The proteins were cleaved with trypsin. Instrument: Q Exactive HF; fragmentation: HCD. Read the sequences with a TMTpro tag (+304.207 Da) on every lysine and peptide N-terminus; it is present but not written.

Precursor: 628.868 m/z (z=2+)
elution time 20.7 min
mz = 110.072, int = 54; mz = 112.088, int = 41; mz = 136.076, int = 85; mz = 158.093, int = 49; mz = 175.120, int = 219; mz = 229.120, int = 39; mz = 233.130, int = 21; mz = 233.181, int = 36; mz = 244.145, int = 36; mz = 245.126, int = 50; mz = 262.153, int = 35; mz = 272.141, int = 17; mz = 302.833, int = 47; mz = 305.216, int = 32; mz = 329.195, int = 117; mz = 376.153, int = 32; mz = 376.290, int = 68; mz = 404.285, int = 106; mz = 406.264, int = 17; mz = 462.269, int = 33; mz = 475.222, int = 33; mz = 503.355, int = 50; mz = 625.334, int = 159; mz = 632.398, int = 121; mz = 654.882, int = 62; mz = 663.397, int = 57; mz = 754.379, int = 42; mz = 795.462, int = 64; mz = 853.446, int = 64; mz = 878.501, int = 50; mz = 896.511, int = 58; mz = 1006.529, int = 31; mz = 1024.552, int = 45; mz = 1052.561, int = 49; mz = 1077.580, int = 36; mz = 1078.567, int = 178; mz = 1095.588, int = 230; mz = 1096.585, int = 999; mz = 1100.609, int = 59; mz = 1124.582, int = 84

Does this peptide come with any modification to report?
Modifications to report: none.

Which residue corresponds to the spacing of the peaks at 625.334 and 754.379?
The difference is 129.045, which corresponds to glutamate (E), residue mass 129.043.

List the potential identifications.
VVEYTVSR
Confidence: 0.99

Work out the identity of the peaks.
y1: 175.120
y2: 262.153
y4: 462.269
y5: 625.334
y6: 754.379
y7: 853.446
b1: 404.285
b2: 503.355
b3: 632.398
b4: 795.462
b5: 896.511
y1-NH3: 158.093
y2-NH3: 245.126
b5-H2O: 878.501
a1: 376.290
immonium R-NH3: 112.088
immonium Y: 136.076
tag ion: 305.216

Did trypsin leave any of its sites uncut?
Zero missed sites.